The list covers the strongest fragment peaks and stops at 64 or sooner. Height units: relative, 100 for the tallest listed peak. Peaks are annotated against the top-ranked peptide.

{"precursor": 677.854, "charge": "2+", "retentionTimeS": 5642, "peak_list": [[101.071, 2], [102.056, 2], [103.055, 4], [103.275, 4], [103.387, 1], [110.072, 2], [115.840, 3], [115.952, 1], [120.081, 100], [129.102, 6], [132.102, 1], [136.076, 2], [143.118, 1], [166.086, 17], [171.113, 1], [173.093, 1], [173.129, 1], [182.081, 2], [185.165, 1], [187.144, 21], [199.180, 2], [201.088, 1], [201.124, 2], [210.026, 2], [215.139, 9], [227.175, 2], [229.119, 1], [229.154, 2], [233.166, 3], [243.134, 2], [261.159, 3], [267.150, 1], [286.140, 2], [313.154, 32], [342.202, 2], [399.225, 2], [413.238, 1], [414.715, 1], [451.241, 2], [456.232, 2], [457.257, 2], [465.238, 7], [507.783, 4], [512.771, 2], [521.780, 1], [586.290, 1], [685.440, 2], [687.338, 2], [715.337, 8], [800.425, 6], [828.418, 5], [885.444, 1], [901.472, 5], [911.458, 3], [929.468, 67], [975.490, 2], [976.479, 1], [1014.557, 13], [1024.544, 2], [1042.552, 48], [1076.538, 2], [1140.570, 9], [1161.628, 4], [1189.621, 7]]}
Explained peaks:
m/z 166.086: y1 +F
m/z 313.154: y2 +F
m/z 1140.570: y10
m/z 215.139: b2 +TL
m/z 800.425: b8
m/z 929.468: b9 +E
m/z 465.238: b9(2+)
m/z 1042.552: b10 +I
m/z 521.780: b10(2+)
m/z 1189.621: b11 +F
m/z 911.458: b9-H2O
m/z 456.232: b9-H2O(2+)
m/z 1024.544: b10-H2O
m/z 512.771: b10-H2O(2+)
m/z 187.144: a2
m/z 901.472: a9
m/z 1014.557: a10
m/z 1161.628: a11
m/z 143.118: int LG-CO
m/z 171.113: int LG
m/z 233.166: int IF-CO
m/z 243.134: int EI
m/z 261.159: int IF
m/z 102.056: immonium E
m/z 120.081: immonium F
Rank 1: TLGGRVSEEIFF
Probability: 90%
Mods: none | Calculated mass: 1353.6929 Da | Matched intensity: 81% | Backbone bonds with an ion: 5 of 11 | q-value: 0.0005 | Organism: Homo sapiens | Neutral mass: 1353.693 Da | Termini: one end was not made by the enzyme

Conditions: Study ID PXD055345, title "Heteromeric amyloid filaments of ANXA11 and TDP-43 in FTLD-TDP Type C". Source organism: Homo sapiens. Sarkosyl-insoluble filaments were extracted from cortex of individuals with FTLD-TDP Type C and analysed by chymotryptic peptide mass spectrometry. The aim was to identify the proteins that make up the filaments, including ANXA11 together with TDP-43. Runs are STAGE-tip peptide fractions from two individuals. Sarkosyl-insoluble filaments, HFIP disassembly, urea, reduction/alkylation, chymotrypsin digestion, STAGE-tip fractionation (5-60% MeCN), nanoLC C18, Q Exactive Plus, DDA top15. Sample conditions: material: prefrontal cortex, sarkosyl-insoluble filament extract; clinical group: FTLD-TDP type C; extract: sarkosyl-insoluble, chymotrypsin digest; fraction: 3. The protease used was chymotrypsin. MS instrument: Q Exactive Plus | fragmentation: HCD.